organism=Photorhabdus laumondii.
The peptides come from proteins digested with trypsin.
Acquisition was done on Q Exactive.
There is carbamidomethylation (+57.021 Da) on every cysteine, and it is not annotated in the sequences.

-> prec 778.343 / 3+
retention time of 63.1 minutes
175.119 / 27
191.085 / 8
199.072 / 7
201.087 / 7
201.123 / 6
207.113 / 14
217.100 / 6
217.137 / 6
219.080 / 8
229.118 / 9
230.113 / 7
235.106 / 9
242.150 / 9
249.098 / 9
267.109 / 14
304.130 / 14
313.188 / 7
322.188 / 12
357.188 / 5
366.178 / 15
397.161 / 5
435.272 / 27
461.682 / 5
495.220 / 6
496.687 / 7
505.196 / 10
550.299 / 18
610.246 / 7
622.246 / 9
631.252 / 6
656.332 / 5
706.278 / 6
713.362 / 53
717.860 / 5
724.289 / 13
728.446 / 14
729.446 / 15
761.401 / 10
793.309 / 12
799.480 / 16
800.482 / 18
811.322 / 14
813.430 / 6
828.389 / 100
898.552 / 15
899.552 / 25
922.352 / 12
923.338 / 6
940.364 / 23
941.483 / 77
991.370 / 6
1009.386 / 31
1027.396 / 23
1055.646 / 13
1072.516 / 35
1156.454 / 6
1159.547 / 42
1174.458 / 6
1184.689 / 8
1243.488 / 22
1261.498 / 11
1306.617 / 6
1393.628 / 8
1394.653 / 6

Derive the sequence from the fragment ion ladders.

At charge 3+, a precursor m/z of 778.343 gives a neutral mass of 2332.007 Da.

The y series is read from the C-terminus and starts from water plus a proton (19.018):
y1 175.119: +156.101 = R
y2 322.188: +147.069 = F
y3 435.272: +113.084 = L/I
y4 550.299: +115.027 = D
y5 713.362: +163.063 = Y
y6 828.389: +115.027 = D
y8 1072.516: +244.127 = a gap, perhaps F + P, or L/I + M
y9 1159.547: +87.031 = S
y10 1306.617: +147.070 = F
Final y -> MH+: 1026.40 = a gap, not read here

We read the b series from the N-terminus, starting from a proton (1.007):
b2 267.109: +266.102 = a gap, perhaps E + H
b3 366.178: +99.069 = V
b4 495.220: +129.042 = E
b5 610.246: +115.026 = D
b6 724.289: +114.043 = N
b7 811.322: +87.033 = S
b8 940.364: +129.042 = E
b9 1027.396: +87.032 = S
b10 1174.458: +147.062 = F
b11 1261.498: +87.040 = S

That gives [266.102 Da]VEDNSESFS[244.127 Da]DYDLFR; these steps do not settle the rest. L stands for leucine or isoleucine, which have the same mass.

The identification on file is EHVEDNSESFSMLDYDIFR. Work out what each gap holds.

266.102: EH, 266.102 by calculation
244.127: ML, 244.125 by calculation
The peptide's calculated mass is 2331.995 Da.

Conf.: 99%
What each peak is: 175.119 = y1, 191.085 = int. SM-CO, 201.123 = int. VE-CO, 207.113 = int. SF-CO, 217.100 = int. SF-H2O, 219.080 = int. SM, 229.118 = int. VE, 235.106 = int. SF, 249.098 = b2-H2O, 267.109 = b2, 322.188 = y2, 357.188 = y5^2, 366.178 = b3, 397.161 = b7-H2O^2, 435.272 = y3, 461.682 = b8-H2O^2, 495.220 = b4, 505.196 = b9-H2O^2, 550.299 = y4, 610.246 = b5, 622.246 = b11-H2O^2, 631.252 = b11^2, 706.278 = b6-H2O, 713.362 = y5, 724.289 = b6, 793.309 = b7-H2O, 811.322 = b7, 828.389 = y6, 922.352 = b8-H2O, 923.338 = b8-NH3, 940.364 = b8, 1009.386 = b9-H2O, 1027.396 = b9, 1072.516 = y8, 1156.454 = b10-H2O, 1159.547 = y9, 1174.458 = b10, 1243.488 = b11-H2O, 1261.498 = b11, 1306.617 = y10